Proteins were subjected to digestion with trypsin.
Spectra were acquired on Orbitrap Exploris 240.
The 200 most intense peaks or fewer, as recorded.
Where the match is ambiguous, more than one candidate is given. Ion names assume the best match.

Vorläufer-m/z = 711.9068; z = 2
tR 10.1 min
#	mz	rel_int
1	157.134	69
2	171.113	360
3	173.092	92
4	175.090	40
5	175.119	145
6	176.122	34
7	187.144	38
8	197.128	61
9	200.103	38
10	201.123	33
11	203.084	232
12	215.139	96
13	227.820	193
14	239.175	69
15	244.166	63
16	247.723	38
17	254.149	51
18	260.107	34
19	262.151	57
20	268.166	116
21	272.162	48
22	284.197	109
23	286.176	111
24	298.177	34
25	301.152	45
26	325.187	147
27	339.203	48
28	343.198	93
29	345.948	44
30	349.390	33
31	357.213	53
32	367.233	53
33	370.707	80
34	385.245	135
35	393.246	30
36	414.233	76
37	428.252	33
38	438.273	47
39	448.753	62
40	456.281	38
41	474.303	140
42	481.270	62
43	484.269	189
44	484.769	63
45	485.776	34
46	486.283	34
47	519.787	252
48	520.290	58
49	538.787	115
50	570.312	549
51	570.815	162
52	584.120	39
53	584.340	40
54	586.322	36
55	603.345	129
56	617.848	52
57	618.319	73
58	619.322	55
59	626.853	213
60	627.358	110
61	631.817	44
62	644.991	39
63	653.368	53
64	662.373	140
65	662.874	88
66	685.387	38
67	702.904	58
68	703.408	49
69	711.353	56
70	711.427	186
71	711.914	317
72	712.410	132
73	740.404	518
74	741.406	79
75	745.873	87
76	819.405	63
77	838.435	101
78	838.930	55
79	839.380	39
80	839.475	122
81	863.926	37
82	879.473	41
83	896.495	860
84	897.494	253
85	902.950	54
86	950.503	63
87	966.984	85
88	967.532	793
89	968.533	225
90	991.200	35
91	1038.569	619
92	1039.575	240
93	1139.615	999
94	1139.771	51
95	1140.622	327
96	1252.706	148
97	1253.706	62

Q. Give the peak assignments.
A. 171.113 b2+ | 173.092 internal-TA | 175.119 y1+ | 176.122 y1+ isotope | 187.144 internal-IT-CO | 197.128 internal-IT-H2O | 200.103 internal-AAG | 215.139 internal-IT | 262.151 y2+ | 268.166 internal-AIT-H2O | 284.197 b3+ | 286.176 internal-AIT | 301.152 internal-TAAG | 357.213 internal-AITA | 367.233 b4-H2O+ | 385.245 b4+ | 438.273 b5-H2O+ | 448.753 y8++ | 456.281 b5+ | 474.303 y4+ | 484.269 y9++ | 484.769 y9++ isotope | 519.787 y10++ | 520.290 y10++ isotope | 570.312 y11++ | 570.815 y11++ isotope | 584.340 b7+ | 586.322 y5-NH3+ | 603.345 y5+ | 617.848 y12-H2O++ | 626.853 y12++ | 627.358 y12++ isotope | 653.368 y13-H2O++ | 662.373 y13++ | 662.874 y13++ isotope | 702.904 precursor-H2O++ | 703.408 precursor-H2O++ isotope | 740.404 y6+ | 741.406 y6+ isotope | 839.475 y7+ | 879.473 y8-NH3+ | 896.495 y8+ | 897.494 y8+ isotope | 950.503 y9-NH3+ | 967.532 y9+ | 968.533 y9+ isotope | 1038.569 y10+ | 1039.575 y10+ isotope | 1139.615 y11+ | 1140.622 y11+ isotope | 1252.706 y12+ | 1253.706 y12+ isotope

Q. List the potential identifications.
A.
1. VAITAAGVHELVSR [0.99]

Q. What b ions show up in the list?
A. b2, b3, b4, b5 and b7.

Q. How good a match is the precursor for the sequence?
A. Theory gives m/z 711.9068; the error is then 0.0 ppm.

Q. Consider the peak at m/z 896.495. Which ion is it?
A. The peak at m/z 896.495 is y8+: the last 8 residues (GVHELVSR), charge 1+.